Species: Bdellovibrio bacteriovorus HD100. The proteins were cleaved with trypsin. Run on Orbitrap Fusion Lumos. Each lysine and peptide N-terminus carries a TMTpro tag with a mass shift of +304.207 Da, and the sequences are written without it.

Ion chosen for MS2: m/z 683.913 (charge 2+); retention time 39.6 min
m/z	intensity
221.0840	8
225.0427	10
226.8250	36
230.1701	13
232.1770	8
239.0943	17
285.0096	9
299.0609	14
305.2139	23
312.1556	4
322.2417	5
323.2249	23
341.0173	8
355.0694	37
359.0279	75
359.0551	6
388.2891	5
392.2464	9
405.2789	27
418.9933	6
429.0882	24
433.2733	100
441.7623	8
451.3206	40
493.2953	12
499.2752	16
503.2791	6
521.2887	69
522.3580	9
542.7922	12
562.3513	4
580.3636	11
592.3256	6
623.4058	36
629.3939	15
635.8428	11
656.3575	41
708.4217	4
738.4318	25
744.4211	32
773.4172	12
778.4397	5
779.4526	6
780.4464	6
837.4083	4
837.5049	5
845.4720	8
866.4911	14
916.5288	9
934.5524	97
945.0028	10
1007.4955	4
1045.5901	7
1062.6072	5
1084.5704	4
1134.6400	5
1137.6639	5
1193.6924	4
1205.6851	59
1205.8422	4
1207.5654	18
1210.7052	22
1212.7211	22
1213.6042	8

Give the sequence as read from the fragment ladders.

Neutral precursor mass: 1365.811 Da, from m/z 683.913 at charge 2+.

The y ladder begins at 19.018 (water plus a proton) and is read from the C-terminus:
y1 451.3206: +432.3028 = K(+304.21)
y2 522.3580: +71.0374 = A
y3 623.4058: +101.0478 = T
y4 738.4318: +115.0260 = D
y5 837.5049: +99.0731 = V
y6 934.5524: +97.0475 = P
What remains between the final y ion and the whole peptide (MH+)? 432.27 = Q with the terminal +304.21

b-ion ladder, read starting at the N-terminus, from a single proton (1.007):
b1 433.2733: +432.2660 = Q with the terminal +304.21
b3 629.3939: +196.1206 = a gap that could be P + V
b4 744.4211: +115.0272 = D
b5 845.4720: +101.0509 = T
How far from the last b ion to MH+ minus water? 503.34 = a gap that could be A + K(+304.21)

QPVDTAK is the matched peptide, and its calculated mass is 1365.811 Da.

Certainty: almost certain, 99%
Assignments:
433.27 b1
934.55 y6
451.32 y1
623.41 y3
744.42 b4
405.28 a1
738.43 y4
305.21 cleaved tag
629.39 b3
522.36 y2
845.47 b5
837.50 y5
312.16 internal PVD